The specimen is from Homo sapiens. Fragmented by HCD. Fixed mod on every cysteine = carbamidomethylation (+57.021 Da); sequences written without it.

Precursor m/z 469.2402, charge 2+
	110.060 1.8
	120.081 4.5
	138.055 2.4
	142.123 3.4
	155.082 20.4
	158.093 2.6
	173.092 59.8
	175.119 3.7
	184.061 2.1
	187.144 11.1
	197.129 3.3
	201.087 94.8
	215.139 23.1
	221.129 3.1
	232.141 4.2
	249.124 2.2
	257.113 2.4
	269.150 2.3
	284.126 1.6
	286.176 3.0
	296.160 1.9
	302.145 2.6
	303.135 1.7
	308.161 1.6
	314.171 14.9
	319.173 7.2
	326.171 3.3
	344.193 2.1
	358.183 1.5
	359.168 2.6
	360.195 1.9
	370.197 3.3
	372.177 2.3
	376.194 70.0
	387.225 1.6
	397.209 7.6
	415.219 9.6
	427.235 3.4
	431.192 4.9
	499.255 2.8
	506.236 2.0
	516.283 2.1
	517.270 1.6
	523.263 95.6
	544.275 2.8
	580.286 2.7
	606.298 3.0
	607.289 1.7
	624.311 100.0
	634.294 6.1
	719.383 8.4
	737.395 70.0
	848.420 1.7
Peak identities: y1 +R at 175.119 | y2 +G at 232.141 | y3 +S at 319.173 | y4 +G at 376.194 | y5 +F at 523.263 | y6 +T at 624.311 | y7 +L at 737.395 | b2 +AE at 201.087 | b3 +L at 314.171 | b4 +T at 415.219 | y1-NH3 at 158.093 | y3-NH3 at 302.145 | y4-H2O at 358.183 | y4-NH3 at 359.168 | y5-NH3 at 506.236 | y6-H2O at 606.298 | y6-NH3 at 607.289 | y7-H2O at 719.383 | y7-H2O²⁺ at 360.195 | y8-H2O at 848.420 | b3-H2O at 296.160 | b4-H2O at 397.209 | b5-H2O at 544.275 | a2 at 173.092 | a3 at 286.176 | a4 at 387.225 | internal LT-CO at 187.144 | internal LT-H2O at 197.129 | internal LT at 215.139 | internal TF-CO at 221.129 | internal TF at 249.124 | imm(F) at 120.081
Top hit: AELTFGSGR
Confidence: 99%
Mods: none | Formula: C40H64N12O14 | Bond coverage: 7 of 8 | Neutral mass: 936.466 Da | Residues whose order the peaks leave open: A1-E2